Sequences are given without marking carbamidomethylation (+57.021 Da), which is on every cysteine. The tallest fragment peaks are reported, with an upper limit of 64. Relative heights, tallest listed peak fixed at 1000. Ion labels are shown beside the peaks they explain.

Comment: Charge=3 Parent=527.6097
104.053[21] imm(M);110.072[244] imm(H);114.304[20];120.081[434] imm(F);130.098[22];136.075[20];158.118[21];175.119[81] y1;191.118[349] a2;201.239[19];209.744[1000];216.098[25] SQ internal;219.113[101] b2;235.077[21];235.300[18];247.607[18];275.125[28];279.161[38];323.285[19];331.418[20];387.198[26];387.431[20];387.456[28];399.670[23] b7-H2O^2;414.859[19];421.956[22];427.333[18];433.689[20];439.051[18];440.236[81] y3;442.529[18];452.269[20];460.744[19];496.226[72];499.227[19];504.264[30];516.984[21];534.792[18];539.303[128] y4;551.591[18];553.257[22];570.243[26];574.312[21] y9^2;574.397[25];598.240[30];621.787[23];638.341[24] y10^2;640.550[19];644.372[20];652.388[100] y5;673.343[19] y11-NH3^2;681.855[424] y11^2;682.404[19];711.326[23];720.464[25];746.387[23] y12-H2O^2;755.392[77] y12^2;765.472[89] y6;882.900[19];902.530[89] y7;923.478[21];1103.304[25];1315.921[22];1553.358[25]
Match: AFSQNMHLIVHQR
Probability correct: 99%
PTMs: none; Molecular formula: C69H109N23O18S; Calculated mass: 1579.8042 Da; Matched intensity: 54%; Bonds covered: 10 of 12; Source protein: Endothelial zinc finger protein induced by tumor necrosis factor alpha (ZNF71, Q9NQZ8); Neutral mass: 1579.807 Da; Residues whose order the peaks leave open: N5-M6, H11-Q12

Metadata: The sample comes from Homo sapiens. Digested with trypsin. Note that fragmentation was by HCD.